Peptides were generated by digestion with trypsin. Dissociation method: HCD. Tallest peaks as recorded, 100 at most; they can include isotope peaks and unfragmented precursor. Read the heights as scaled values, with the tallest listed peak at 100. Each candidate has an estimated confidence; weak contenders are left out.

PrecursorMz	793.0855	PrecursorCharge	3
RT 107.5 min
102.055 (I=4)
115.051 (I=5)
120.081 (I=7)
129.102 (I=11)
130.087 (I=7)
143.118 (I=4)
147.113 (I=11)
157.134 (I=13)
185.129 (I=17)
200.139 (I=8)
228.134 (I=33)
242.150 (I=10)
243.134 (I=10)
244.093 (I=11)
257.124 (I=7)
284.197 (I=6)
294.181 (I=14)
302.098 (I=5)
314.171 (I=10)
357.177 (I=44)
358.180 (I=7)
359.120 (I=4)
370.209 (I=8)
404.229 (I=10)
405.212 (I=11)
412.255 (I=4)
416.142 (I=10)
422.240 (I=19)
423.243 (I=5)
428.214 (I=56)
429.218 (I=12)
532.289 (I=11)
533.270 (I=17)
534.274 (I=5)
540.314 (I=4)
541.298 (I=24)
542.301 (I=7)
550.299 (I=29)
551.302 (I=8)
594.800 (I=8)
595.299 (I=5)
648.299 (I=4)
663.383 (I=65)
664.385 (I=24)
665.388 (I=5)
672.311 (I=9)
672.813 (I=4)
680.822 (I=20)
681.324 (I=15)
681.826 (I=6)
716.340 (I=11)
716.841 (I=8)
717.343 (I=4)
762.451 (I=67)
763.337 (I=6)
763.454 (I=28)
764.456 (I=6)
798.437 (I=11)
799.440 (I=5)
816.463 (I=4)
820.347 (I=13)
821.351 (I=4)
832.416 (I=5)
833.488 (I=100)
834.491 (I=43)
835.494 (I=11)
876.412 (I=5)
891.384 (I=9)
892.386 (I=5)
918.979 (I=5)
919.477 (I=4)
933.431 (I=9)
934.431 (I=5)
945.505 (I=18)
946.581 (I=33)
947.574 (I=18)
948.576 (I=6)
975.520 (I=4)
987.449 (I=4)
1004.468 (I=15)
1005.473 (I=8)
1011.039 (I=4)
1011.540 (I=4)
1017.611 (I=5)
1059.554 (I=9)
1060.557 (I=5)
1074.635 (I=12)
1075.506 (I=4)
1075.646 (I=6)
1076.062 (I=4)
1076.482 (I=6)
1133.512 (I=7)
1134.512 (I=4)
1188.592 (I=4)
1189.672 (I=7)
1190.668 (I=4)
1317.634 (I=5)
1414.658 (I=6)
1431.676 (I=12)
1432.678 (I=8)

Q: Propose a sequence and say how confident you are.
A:
1) (carb)-AIEALKEFNEDGALAVLQQFK | 99%

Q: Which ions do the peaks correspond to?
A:
y1 147.113
y2 294.181
y3 422.240
y4 550.299
y5 663.383
y6 762.451
y7 833.488
y8 946.581
y9 1017.611
y10 1074.635
y16(2+) 918.979
y17(2+) 975.520
y18(2+) 1011.039
b1 115.051
b2 228.134
b3 357.177
b4 428.214
b5 541.298
b7 798.437
b8 945.505
b9 1059.554
b10 1188.592
b10(2+) 594.800
b12(2+) 680.822
b13 1431.676
b13(2+) 716.340
y1-18 129.102
y1-17 130.087
y3-18 404.229
y3-17 405.212
y4-18 532.289
y4-17 533.270
y7-17 816.463
b12-17(2+) 672.311
b13-17 1414.658
a2 200.139
internal AL-28 157.134
internal AL 185.129
internal LQ 242.150
internal IE 243.134
internal NE 244.093
internal QQ 257.124
internal LAV 284.197
internal EDG 302.098
internal IEA 314.171
internal NED 359.120
internal LQQ 370.209
internal AVLQ 412.255
internal NEDG 416.142
Imm-E 102.055
Imm-F 120.081
b3 13C 358.180
y3 13C 423.243
b4 13C 429.218
y4-17 13C 534.274
b5 13C 542.301
y4 13C 551.302
b10(2+) 13C 595.299
y5 13C 664.385
y5 13C2 665.388
b12-17(2+) 13C 672.813
b12(2+) 13C 681.324
b12(2+) 13C2 681.826
b13(2+) 13C 716.841
b13(2+) 13C2 717.343
y6 13C 763.454
y6 13C2 764.456
b7 13C 799.440
y7 13C 834.491
y7 13C2 835.494
y16(2+) 13C 919.477
y18(2+) 13C 1011.540
b9 13C 1060.557
y10 13C 1075.646
b13 13C 1432.678

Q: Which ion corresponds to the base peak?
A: Ion y7 is the peak at m/z 833.488: the last 7 residues (AVLQQFK), charge 1+.

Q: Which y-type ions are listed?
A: y1, y2, y3, y4, y5, y6, y7, y8, y9, y10, y16, y17 and y18.

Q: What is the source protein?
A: Heterogeneous nuclear ribonucleoprotein Q (SYNCRIP, O60506), residues 61 to 81.

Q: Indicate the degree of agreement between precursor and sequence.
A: Theory gives m/z 793.0848; the error is then +0.9 ppm.